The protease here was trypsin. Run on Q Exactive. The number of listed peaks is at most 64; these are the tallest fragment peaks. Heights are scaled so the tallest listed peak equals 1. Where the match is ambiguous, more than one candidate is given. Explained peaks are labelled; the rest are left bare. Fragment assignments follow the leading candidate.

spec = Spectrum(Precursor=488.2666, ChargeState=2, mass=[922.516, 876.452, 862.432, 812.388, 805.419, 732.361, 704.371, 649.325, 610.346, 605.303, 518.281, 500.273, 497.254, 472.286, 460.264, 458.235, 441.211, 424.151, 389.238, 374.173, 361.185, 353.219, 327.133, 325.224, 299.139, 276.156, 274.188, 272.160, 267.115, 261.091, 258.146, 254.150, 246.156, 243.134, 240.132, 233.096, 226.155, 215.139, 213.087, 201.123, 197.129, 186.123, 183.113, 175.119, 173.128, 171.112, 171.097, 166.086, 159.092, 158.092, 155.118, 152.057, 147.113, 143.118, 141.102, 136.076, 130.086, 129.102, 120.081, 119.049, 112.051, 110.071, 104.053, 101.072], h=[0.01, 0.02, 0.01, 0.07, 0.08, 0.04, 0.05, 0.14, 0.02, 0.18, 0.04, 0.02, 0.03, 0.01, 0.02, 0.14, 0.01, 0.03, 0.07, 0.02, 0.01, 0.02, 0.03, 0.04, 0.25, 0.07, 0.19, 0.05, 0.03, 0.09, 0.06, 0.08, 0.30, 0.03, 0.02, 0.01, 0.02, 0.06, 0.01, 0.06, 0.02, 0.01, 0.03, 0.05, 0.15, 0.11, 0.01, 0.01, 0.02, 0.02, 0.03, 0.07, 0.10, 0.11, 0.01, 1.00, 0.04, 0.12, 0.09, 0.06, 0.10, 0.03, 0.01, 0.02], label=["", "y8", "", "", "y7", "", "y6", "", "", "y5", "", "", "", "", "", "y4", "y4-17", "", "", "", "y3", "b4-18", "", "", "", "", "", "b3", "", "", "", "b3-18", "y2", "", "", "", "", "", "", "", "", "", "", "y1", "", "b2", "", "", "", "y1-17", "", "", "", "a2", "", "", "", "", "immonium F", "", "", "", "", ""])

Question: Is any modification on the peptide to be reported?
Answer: No, there is none to report.

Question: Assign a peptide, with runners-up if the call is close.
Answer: VATVFPDAR, 0.99

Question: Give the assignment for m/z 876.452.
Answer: m/z 876.452 is due to y8, that is, the last 8 residues (ATVFPDAR), charge 1+.

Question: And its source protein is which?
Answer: Cell shape-determining protein Mbl (mbl, P39751), residues 210 to 218.

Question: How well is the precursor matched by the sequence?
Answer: Computed m/z 488.2665, giving +0.1 ppm error.

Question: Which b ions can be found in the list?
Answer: b2 and b3.